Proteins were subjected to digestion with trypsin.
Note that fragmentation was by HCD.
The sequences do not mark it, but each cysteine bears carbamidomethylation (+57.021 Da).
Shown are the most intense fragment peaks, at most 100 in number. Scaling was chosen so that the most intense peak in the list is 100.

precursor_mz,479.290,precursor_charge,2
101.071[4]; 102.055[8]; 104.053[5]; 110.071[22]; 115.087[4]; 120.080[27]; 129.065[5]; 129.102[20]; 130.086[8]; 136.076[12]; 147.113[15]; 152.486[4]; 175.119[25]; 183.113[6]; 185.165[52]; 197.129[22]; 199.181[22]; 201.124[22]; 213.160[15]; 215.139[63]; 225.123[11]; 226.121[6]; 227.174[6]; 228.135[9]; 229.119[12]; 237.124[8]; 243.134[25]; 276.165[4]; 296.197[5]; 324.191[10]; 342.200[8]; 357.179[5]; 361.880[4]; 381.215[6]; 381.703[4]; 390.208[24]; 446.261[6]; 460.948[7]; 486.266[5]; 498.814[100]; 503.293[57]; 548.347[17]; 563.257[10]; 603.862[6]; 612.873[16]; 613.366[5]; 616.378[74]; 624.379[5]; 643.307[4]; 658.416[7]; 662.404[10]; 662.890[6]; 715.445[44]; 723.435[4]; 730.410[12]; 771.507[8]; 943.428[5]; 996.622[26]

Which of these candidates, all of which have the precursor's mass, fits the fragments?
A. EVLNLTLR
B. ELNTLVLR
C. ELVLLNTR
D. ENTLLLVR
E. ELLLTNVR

Option C, ELVLLNTR.

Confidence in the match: very strong, 99%
Fragment annotation: {"102.055": "a1", "175.119": "y1", "215.139": "a2", "225.123": "b2-H2O", "243.134": "b2", "276.165": "y2", "324.191": "b3-H2O", "342.200": "b3", "390.208": "y3", "486.266": "y4-NH3", "503.293": "y4", "616.378": "y5", "715.445": "y6"}